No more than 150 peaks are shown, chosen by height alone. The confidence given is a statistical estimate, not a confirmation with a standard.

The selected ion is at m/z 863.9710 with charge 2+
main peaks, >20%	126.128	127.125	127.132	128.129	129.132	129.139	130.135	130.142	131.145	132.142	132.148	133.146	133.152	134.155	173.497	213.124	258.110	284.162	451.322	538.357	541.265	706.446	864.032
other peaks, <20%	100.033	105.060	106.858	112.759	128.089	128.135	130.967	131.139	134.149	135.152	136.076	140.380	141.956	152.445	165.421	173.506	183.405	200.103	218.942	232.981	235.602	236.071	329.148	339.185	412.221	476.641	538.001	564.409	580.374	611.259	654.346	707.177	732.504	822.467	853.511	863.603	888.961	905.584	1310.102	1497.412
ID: (ac)-AVAQELYGFPASK(tmtpro) - high, 99%
Molecular formula: C74[13C]7H124N16[15N]2O23 | Precursor error: +0.7 ppm | Protein's organism: Mus musculus | Precursor neutral mass: 1725.927 Da | Order taken from the database: A1-V2, Y7-G8, P10-A11
Fragment matches: 126.128: tag reporter, 127.125: tag reporter, 127.132: tag reporter, 128.129: tag reporter, 128.135: tag reporter, 129.132: tag reporter, 129.139: tag reporter, 130.135: tag reporter, 130.142: tag reporter, 131.139: tag reporter, 131.145: tag reporter, 132.142: tag reporter, 132.148: tag reporter, 133.146: tag reporter, 133.152: tag reporter, 134.149: tag reporter, 134.155: tag reporter, 135.152: tag reporter, 136.076: imm(Y), 200.103: int(AQ), 213.124: b2, 258.110: int(QE), 284.162: b3, 329.148: int(AQE), 412.221: b4, 451.322: y1, 538.357: y2, 541.265: b5, 654.346: b6, 706.446: y4, 853.511: y5

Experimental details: Sample: Mus musculus. Protease: trypsin. Instrument: Orbitrap Fusion; fragmentation: HCD.